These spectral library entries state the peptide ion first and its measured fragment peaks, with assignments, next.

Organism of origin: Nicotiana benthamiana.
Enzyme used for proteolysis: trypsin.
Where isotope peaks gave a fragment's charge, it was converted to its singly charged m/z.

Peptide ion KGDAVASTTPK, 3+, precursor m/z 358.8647
[101.0708 27],
[101.1073 21] [a1],
[102.0548 52],
[110.0712 74],
[112.0869 23],
[116.0705 23],
[117.1023 20],
[119.0490 16],
[120.0807 48],
[128.1070 28],
[129.1022 352] [y1-H2O],
[130.0862 73] [y1-NH3],
[131.0811 28],
[136.0756 751],
[141.1024 20],
[143.1176 32],
[145.0972 71],
[147.0437 21],
[147.1127 280] [y1],
[155.0813 18],
[155.1178 24],
[157.0973 20],
[157.1335 27],
[158.0925 52],
[159.0763 29],
[161.0919 22],
[171.0763 31],
[171.1129 41],
[173.0923 53],
[173.1284 137],
[175.1188 357],
[182.9532 25],
[185.0919 22],
[185.1283 23],
[185.1648 110],
[187.1440 58],
[189.0870 37],
[198.1237 15],
[199.1079 16],
[199.1806 66],
[201.0867 17],
[201.1235 31],
[204.1343 29],
[207.1129 61],
[211.1072 15],
[211.6353 22],
[213.1601 54],
[213.6209 30],
[222.1341 42],
[223.9563 71],
[224.9641 24],
[226.1181 26],
[226.1549 37] [y2-H2O],
[228.1337 22],
[230.0774 15],
[235.1079 44],
[240.1350 20],
[241.9671 27],
[244.0924 15],
[244.1655 324] [y2],
[255.1453 41],
[262.1515 113],
[269.9439 197],
[288.2037 48],
[299.1393 166],
[301.1506 33] [b3],
[313.9578 245],
[341.0178 472],
[344.9768 73],
[372.1870 327] [b4],
[383.2155 68],
[391.1935 292],
[416.2140 31] [b9 2+],
[417.2455 35],
[430.2354 18],
[432.2196 23],
[437.7177 23],
[443.2596 38] [a5],
[446.2607 46] [y4],
[460.2761 27],
[471.2561 198] [b5],
[482.2834 98],
[487.2701 45],
[488.2720 84],
[489.2594 108],
[491.2196 23],
[497.2715 17],
[504.2767 117],
[533.2942 168] [y5],
[542.2932 28] [b6],
[553.3206 60],
[554.2565 340],
[579.2863 35],
[586.3171 65] [y6-H2O],
[601.3468 19],
[602.3425 63],
[604.3320 188] [y6],
[679.3898 35],
[697.3984 49],
[717.3990 999]
Posterior probability: 0.99